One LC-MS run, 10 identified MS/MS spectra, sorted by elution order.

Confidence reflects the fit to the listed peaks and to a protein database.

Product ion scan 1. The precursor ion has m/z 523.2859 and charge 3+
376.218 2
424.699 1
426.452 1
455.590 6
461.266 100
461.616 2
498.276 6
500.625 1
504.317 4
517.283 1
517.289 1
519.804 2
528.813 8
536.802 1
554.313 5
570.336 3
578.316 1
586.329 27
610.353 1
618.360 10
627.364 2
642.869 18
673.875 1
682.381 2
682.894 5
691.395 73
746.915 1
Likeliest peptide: GEPIDERGPIKTKQ - 90%
Chemical formula: C67H114N20O23
Intensity explained: 83%
Backbone bonds with an ion: 6 of 13
Fragment matches:
y(3) 376.218
y(12)³⁺ 461.266
y(4) 504.317
parent-H2O³⁺ 517.283
y(9)-H2O²⁺ 519.804
y(9)²⁺ 528.813
y(10)²⁺ 586.329
y(11)²⁺ 642.869
y(12)²⁺ 691.395
y(13)-H2O²⁺ 746.915

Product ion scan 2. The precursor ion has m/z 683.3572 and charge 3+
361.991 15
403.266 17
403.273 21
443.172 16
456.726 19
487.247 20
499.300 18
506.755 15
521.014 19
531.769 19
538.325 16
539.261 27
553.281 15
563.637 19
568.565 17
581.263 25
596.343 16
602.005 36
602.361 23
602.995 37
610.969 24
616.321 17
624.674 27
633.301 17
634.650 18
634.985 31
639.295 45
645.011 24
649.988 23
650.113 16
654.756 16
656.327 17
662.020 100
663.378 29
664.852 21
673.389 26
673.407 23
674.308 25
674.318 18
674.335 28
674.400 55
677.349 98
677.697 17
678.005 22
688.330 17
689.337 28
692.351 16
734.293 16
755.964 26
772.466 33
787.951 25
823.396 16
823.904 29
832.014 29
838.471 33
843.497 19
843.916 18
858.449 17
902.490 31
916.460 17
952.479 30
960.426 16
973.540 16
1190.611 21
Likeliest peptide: DEETVRKAM[Oxidation]EAVAAQGKAK - 90%
Chemical formula: C84H146N26O31S
Intensity explained: 28%
Backbone bonds with an ion: 8 of 18
Fragment matches:
y(4) 403.266
b(8)-NH3²⁺ 456.726
y(6) 602.361
y(18)³⁺ 645.011
parent-CH4SO³⁺ 662.020
parent-H2O³⁺ 677.349
b(12)²⁺ 688.330
y(8) 772.466
b(15)²⁺ 823.396
b(15)²⁺ iso1 823.904
y(9) 843.497
y(17)²⁺ 902.490
y(12) 1190.611

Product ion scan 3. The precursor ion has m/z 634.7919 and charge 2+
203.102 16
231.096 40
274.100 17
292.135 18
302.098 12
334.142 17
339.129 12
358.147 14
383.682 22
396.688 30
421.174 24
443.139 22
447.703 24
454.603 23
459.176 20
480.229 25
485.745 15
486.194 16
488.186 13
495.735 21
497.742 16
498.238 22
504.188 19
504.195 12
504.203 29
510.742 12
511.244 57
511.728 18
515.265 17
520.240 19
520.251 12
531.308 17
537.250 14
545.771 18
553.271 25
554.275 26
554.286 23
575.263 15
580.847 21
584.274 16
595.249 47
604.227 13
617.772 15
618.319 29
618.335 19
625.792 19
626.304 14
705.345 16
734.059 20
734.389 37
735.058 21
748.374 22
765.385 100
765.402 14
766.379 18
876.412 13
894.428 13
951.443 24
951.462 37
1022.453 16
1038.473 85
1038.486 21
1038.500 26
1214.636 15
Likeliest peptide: TESGEFSRQLD - 99%
Chemical formula: C52H81N15O22
Intensity explained: 33%
Backbone bonds with an ion: 8 of 10
Fragment matches:
a(2) 203.102
b(2) 231.096
int(GEF) 334.142
int(SGEF) 421.174
b(8)²⁺ 447.703
b(5) 504.195
y(9)-H2O²⁺ 510.742
b(9)²⁺ 511.728
int(EFSR) 520.251
y(10)-H2O²⁺ 575.263
y(10)²⁺ 584.274
y(5) 618.319
parent-H2O²⁺ 625.792
y(6)-NH3 748.374
y(6) 765.385
y(7)-H2O 876.412
y(7) 894.428
y(8) 951.462
b(9) 1022.453
y(9) 1038.486

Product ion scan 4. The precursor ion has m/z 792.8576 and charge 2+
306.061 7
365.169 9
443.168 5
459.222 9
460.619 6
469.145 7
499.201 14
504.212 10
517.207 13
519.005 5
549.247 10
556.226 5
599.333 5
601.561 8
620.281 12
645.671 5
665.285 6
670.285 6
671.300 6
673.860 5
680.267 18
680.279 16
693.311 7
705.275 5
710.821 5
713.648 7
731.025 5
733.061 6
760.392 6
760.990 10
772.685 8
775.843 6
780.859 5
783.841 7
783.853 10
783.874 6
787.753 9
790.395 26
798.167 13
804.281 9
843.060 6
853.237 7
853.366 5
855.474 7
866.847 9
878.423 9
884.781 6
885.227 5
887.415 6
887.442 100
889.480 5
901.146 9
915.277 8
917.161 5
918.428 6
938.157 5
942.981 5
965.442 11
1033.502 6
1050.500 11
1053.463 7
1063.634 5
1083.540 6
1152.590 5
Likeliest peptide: SGGTTMYPGIADRMQ - 90%
Chemical formula: C65H105N19O23S2
Intensity explained: 36%
Backbone bonds with an ion: 5 of 14
Fragment matches:
b(6)-H2O 517.207
y(4) 549.247
y(5) 620.281
b(7)-H2O 680.267
b(14)-H2O²⁺ 710.821
parent-H2O²⁺ 783.853
y(7) 790.395
y(8) 887.442
b(10) 965.442
y(9) 1050.500

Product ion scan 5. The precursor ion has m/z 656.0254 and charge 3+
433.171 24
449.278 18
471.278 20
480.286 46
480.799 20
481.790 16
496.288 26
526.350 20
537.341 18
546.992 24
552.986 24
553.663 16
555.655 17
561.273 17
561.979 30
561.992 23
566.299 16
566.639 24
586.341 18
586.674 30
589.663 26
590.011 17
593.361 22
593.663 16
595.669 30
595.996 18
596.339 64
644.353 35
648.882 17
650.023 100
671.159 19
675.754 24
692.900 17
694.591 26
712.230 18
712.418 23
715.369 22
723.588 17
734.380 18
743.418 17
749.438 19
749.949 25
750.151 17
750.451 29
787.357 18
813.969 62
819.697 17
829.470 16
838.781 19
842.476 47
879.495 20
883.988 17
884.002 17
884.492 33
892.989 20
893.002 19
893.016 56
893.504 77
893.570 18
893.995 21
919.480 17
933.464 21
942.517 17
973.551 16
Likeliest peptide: KNIGLGFKTPKEAIEGTY - 90%
Chemical formula: C90H144N22O27
Intensity explained: 27%
Backbone bonds with an ion: 7 of 17
Fragment matches:
b(9)-H2O²⁺ 471.278
b(9)²⁺ 480.286
b(12)-NH3²⁺ 648.882
parent-H2O³⁺ 650.023
b(13)²⁺ 692.900
b(7)-H2O 712.418
b(14)²⁺ 749.438
b(15)²⁺ 813.969
b(16)²⁺ 842.476
b(17)-H2O²⁺ 883.988
b(17)-NH3²⁺ 884.492
b(17)²⁺ 893.002
y(17)²⁺ 919.480

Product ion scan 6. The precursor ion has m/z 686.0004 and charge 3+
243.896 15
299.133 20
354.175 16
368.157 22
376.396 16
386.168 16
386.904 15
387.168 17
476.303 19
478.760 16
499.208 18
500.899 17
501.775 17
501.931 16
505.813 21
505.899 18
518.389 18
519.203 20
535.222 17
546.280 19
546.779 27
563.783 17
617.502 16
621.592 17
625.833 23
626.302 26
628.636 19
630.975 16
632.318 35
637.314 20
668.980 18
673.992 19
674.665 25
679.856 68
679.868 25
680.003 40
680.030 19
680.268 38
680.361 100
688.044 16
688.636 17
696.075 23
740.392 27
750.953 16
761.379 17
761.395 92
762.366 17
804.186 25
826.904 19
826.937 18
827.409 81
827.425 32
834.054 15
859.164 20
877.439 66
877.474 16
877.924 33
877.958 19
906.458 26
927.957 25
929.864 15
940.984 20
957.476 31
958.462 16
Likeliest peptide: SGGTTMYPGIADRMQKEIT - 90%
Chemical formula: C86H142N24O30S2
Intensity explained: 25%
Backbone bonds with an ion: 6 of 18
Fragment matches:
b(5)-H2O 386.168
b(6) 535.222
y(9)²⁺ 546.280
y(12)²⁺ 679.856
parent-H2O³⁺ 680.003
b(7)-H2O 680.268
y(13)²⁺ 761.395
y(14)²⁺ 826.904
y(15)²⁺ 877.439
y(16)²⁺ 927.957

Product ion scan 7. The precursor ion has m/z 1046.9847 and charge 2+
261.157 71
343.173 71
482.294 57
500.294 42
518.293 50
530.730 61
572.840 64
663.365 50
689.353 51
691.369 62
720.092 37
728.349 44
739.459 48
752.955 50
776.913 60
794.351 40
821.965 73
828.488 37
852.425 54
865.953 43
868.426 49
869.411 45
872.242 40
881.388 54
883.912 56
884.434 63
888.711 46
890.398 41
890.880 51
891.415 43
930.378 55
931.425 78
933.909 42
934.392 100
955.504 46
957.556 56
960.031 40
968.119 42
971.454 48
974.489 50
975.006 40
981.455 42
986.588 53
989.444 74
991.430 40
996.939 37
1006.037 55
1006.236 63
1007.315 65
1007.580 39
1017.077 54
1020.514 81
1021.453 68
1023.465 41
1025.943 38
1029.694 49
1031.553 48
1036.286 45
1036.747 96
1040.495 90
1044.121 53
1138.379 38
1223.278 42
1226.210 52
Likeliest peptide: LISWYDNEYGYSNRVVD - 90%
Chemical formula: C95H133N23O31
Intensity explained: 16%
Backbone bonds with an ion: 8 of 16
Fragment matches:
b(4) 500.294
b(5) 663.365
y(6) 689.353
y(7) 852.425
b(14)²⁺ 881.388
y(14)²⁺ 890.398
y(8)-H2O 891.415
y(15)²⁺ 933.909
b(16)-H2O²⁺ 971.454
y(16)-H2O²⁺ 981.455
b(8) 1021.453

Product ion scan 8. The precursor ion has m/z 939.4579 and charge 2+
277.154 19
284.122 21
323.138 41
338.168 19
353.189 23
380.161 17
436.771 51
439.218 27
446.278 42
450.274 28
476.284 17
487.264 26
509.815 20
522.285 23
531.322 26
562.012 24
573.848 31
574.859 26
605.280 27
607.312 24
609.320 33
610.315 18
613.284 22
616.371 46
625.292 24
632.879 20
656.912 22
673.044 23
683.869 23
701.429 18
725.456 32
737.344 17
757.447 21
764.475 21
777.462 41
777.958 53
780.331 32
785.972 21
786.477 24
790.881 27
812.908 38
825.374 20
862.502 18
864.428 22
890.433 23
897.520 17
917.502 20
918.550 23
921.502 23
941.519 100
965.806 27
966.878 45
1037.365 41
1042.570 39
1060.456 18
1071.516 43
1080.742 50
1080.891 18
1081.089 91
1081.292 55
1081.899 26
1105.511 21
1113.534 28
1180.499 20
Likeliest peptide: IYVPADDLTDPAPATTFA - 90%
Chemical formula: C86H128N18O29
Intensity explained: 6%
Backbone bonds with an ion: 5 of 17
Fragment matches:
b(2) 277.154
y(3) 338.168
y(4) 439.218
y(6) 607.312
y(9) 890.433

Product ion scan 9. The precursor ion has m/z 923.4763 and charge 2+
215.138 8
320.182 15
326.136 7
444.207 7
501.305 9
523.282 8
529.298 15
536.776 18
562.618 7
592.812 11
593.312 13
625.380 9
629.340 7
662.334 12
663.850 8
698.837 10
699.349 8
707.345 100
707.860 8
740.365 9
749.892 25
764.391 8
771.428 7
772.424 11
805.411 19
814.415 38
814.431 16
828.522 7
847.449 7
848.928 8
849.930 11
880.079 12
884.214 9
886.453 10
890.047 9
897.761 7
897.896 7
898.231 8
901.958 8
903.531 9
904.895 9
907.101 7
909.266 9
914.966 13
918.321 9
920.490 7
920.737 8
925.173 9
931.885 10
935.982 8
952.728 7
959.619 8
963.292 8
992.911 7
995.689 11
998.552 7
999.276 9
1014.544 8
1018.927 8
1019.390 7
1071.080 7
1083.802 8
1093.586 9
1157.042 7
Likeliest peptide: KAISEELDNALNDITSL - 90%
Chemical formula: C78H132N20O31
Intensity explained: 40%
Backbone bonds with an ion: 7 of 16
Fragment matches:
y(3) 320.182
int(NDIT) 444.207
a(5) 501.305
b(5) 529.298
b(11)²⁺ 592.812
b(11)²⁺ iso1 593.312
y(6) 662.334
b(13)-NH3²⁺ 698.837
b(13)²⁺ 707.345
b(7) 771.428
b(15)-H2O²⁺ 805.411
b(15)²⁺ 814.415
b(16)-H2O²⁺ 848.928
b(8) 886.453
parent-NH3²⁺ 914.966

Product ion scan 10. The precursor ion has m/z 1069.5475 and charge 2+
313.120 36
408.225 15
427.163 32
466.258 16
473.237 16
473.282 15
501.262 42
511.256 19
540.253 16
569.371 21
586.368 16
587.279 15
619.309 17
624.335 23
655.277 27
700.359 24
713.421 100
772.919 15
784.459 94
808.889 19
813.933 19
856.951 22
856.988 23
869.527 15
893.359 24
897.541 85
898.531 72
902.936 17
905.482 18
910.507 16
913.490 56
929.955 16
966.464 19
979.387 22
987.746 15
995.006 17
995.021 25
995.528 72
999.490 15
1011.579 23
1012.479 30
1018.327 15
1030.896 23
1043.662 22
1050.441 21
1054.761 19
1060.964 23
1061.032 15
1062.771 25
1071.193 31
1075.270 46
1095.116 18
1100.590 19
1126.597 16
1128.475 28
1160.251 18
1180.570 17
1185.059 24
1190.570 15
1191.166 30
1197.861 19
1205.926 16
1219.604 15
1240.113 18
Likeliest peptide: SGKVEIVAINDPFIDLNYM - 99%
Chemical formula: C97H152N22O30S
Intensity explained: 36%
Backbone bonds with an ion: 11 of 18
Fragment matches:
y(2) 313.120
y(3) 427.163
int(DPFI) 473.237
b(5) 501.262
y(4) 540.253
y(5) 655.277
b(7) 713.421
b(8) 784.459
b(9) 897.541
b(17)²⁺ 913.490
b(18)²⁺ 995.021
b(10) 1011.579
y(8) 1012.479
parent-NH3²⁺ 1061.032
b(11) 1126.597

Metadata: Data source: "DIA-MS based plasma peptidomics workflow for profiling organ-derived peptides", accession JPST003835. Material from Mus musculus was analysed. Experimental condition: material: muscle; extract: endogenous peptide extract. The peptides went into the measurement without being digested by a protease. MS/MS acquired on timsTOF HT.